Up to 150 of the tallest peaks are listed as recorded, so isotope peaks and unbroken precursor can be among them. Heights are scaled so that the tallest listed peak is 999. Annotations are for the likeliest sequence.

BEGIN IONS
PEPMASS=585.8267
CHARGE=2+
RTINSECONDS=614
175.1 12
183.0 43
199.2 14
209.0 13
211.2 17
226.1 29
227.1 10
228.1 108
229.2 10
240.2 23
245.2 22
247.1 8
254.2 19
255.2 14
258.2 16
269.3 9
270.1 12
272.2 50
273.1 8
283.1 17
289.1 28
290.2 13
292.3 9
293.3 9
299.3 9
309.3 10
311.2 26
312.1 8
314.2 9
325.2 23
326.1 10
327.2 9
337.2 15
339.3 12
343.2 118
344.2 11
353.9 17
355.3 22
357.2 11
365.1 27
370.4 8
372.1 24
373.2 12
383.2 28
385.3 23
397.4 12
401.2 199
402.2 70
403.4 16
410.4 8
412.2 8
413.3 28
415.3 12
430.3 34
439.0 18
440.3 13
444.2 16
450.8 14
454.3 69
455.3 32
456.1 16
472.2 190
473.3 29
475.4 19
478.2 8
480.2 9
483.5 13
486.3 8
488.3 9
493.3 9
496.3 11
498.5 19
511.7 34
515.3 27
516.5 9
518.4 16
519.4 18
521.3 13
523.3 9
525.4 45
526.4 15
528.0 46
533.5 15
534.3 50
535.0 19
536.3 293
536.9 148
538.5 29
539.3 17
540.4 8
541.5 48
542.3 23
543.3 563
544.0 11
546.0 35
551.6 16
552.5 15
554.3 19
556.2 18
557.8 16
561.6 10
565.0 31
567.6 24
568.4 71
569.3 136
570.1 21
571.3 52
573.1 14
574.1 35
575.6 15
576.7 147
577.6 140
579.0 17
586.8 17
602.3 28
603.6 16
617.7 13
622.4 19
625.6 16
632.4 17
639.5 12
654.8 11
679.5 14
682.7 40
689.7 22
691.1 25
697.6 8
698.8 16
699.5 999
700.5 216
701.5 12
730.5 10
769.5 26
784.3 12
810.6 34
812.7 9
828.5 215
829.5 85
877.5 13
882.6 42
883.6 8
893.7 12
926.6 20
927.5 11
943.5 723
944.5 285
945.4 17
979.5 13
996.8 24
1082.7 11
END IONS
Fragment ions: b(2) (228.1), y(2)-NH3 (272.2), y(2) (289.1), b(3)-H2O (325.2), b(3) (343.2), y(3) (402.2), y(3) iso1 (403.4), b(4)-H2O (454.3), b(4) (472.2), b(4) iso1 (473.3), y(4) (515.3), y(4) iso1 (516.5), y(9)^2 (536.3), b(5) (569.3), b(5) iso1 (570.1), precursor-H2O^2 (576.7), y(5) (602.3), y(6) (699.5), y(6) iso1 (700.5), b(7) (769.5), y(7) (828.5), y(7) iso1 (829.5), y(8) (943.5), y(8) iso1 (944.5)
Possible identities:
1. VKDEPSLINR	99%
Mods: none
Error: -1.4 ppm
Share of listed intensity explained: 54%
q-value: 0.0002
Protein: Glycine cleavage system H protein (Tb09.211.1380, Q38E17)
Position in protein: 98-107
Protein's organism: Trypanosoma brucei
Measured neutral mass: 1169.639 Da
Order not fixed by the main ion series: N9-R10

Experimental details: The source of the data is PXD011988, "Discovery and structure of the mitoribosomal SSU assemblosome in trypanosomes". The sample material stems from Trypanosoma brucei brucei TREU927. Conditions of this sample: strain: TREU927; material: affinity-purified mitoribosomal small subunit assembly intermediate. The protein sample was treated with trypsin for digestion. Tandem mass spectra were obtained on LTQ Orbitrap Elite. Fragment masses are of low resolution, good to about 0.5 m/z.